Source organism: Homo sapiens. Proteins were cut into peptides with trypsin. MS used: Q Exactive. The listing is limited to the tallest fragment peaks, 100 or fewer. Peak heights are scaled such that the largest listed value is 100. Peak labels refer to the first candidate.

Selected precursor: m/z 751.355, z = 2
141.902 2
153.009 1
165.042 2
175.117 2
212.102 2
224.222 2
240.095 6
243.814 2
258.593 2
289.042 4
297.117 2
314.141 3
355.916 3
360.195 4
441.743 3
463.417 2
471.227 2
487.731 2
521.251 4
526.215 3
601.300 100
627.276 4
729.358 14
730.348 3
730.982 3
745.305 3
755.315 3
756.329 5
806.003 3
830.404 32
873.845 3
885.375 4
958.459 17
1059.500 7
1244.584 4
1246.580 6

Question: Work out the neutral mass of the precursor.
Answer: 1500.695 Da. Working: subtract the proton mass 1.00728 from the m/z, then multiply by 2.

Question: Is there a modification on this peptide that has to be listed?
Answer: No, none to report.

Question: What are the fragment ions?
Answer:
175.117,y1+ +R
360.195,y3+ +GQ
601.300,y6+ +PGS
729.358,y7+ +Q
830.404,y8+ +T
958.459,y9+ +Q
1059.500,y10+ +T
1244.584,y12+ +GQ
521.251,y10-H2O++
240.095,b2-H2O+
297.117,b3-H2O+
526.215,b5-H2O+
755.315,b7-H2O+
314.141,int QGQ

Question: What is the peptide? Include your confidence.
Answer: EQGQTQTQPGSGQR
Confidence in the match: 0.99

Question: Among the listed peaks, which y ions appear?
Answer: y1, y3, y6, y7, y8, y9, y10 and y12.

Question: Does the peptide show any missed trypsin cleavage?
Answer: Count: 0.